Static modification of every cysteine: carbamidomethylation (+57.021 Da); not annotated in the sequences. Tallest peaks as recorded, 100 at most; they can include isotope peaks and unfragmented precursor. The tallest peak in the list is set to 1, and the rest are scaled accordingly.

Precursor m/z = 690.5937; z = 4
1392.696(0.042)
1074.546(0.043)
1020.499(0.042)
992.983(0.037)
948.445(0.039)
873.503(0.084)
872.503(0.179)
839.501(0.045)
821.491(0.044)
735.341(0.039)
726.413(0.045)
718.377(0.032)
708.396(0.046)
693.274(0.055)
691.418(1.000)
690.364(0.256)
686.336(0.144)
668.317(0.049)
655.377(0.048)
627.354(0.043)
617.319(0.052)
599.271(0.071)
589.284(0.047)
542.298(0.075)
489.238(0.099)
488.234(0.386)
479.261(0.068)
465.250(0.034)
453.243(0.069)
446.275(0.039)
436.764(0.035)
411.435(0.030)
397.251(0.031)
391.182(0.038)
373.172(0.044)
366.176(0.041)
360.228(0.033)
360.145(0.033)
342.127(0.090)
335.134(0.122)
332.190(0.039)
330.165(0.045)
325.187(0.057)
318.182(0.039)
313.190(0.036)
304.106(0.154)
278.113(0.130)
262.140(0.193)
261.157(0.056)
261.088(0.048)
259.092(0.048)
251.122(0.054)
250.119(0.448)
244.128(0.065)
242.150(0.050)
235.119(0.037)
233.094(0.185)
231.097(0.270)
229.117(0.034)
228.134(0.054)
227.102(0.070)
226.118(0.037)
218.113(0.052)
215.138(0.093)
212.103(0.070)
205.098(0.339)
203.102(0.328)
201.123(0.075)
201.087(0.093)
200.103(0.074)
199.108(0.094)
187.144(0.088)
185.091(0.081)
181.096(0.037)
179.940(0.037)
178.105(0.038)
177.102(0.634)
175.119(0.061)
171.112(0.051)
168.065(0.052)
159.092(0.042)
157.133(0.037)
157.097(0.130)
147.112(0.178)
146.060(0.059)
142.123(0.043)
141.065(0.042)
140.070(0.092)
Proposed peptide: TEVVEHPEVFTVEEMMPHIQHLK
ID confidence: fairly high, 90%
Chemical formula: C123H191N31O37S2 | Organism: Bos taurus | Residues the ladder does not order: T1-E2, V4-V9, F10-V12, E13-M16, P17-Q20, H21-L22
Annotation:
147.112 → y1
203.102 → a2
231.097 → b2
330.165 → b3
397.251 → y3
436.764 → y7++
686.336 → precursor-NH3++++
872.503 → y7
873.503 → y7 M+1
1020.499 → b9
1392.696 → y11

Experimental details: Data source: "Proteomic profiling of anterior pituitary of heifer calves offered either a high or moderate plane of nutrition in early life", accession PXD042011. Material from Bos taurus was analysed. Sample conditions: material: anterior pituitary; time: 21 weeks of age. Protease used: trypsin. Fragmentation was carried out by HCD, with Q Exactive HF as the instrument.